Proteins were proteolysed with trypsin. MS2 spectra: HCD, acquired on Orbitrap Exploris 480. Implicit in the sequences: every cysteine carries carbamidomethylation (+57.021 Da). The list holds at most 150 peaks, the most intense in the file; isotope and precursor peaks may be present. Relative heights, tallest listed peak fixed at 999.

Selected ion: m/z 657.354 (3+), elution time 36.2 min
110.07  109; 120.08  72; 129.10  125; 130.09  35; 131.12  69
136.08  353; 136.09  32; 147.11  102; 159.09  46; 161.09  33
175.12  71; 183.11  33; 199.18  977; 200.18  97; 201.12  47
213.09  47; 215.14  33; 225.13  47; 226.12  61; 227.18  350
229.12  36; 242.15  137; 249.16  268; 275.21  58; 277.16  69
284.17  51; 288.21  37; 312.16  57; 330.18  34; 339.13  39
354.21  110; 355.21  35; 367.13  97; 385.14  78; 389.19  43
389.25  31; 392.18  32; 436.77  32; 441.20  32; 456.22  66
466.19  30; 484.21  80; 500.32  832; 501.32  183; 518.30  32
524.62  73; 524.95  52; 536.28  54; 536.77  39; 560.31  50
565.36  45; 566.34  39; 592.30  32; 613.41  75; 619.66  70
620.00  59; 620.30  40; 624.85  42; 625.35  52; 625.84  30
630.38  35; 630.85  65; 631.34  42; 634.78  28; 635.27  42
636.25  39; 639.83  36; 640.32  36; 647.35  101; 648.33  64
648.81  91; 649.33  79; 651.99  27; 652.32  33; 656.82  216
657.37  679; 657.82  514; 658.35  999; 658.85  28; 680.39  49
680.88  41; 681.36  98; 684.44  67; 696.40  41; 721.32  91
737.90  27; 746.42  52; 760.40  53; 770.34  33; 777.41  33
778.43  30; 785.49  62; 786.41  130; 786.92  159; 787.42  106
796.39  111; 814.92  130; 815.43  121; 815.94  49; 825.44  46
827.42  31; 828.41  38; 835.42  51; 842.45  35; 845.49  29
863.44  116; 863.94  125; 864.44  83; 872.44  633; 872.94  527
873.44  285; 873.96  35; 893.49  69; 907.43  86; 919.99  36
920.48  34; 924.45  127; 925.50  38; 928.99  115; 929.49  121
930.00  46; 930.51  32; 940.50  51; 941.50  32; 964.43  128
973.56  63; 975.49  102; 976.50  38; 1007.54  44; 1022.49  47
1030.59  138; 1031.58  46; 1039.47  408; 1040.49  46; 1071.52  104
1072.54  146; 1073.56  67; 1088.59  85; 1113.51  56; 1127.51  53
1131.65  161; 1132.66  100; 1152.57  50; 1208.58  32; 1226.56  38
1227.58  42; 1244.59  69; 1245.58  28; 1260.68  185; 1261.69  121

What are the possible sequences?
LLN[+0.9840]GPDVETGTSTAIPQKK
Conf.: 98%
Next best: none found

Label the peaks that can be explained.
199.18  a2
500.32  y4
872.44  y17^2
872.94  y17^2 isotope
227.18  b2
873.44  y17^2 2nd isotope
1260.68  y12
501.32  y4 isotope
1131.65  y11
1030.59  y10
242.15  y4-NH3^2
786.41  y15^2
814.92  y16^2
129.10  y1-H2O
863.94  y17-H2O^2 isotope
815.43  y16^2 isotope
1261.69  y12 isotope
929.49  y18^2 isotope
863.44  y17-H2O^2
928.99  y18^2
354.21  internal-PQK
147.11  y1
1132.66  y11 isotope
200.18  a2 isotope
864.44  y17-H2O^2 2nd isotope
385.14  internal-N[+0.9840]GPD
613.41  y5
619.66  y18^3
684.44  y6
630.85  y12^2
973.56  y9
785.49  y7
226.12  internal-PQ
620.00  y18^3 isotope
275.21  y2
680.39  y13^2
201.12  internal-LN[+0.9840]-CO
213.09  internal-PD
1031.58  y10 isotope
930.00  y18^2 2nd isotope
919.99  y18-H2O^2
229.12  internal-LN[+0.9840]
130.09  y1-NH3
777.41  y15-H2O^2
436.77  y8^2
441.20  internal-PDVE
737.90  y14^2